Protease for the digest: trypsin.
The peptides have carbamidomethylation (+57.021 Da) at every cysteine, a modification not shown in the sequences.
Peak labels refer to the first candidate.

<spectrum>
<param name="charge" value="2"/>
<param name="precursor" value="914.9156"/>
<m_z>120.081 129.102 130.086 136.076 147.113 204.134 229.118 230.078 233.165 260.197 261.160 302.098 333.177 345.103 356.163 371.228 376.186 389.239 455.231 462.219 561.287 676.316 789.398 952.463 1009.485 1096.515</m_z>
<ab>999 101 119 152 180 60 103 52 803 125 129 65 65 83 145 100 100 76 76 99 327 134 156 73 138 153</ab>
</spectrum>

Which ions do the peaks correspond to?
y1	147.113
y2	260.197
y3	389.239
y5	561.287
y6	676.316
y7	789.398
y8	952.463
y9	1009.485
y10	1096.515
b2	261.160
b3	376.186
y1-H2O	129.102
y1-NH3	130.086
y3-H2O	371.228
a2	233.165
internal ID	229.118
internal DN	230.078
internal GDE	302.098
internal DND	345.103
Imm-F	120.081
Imm-Y	136.076

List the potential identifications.
FIDNDQSGYLDGDELK
Probability correct: 99%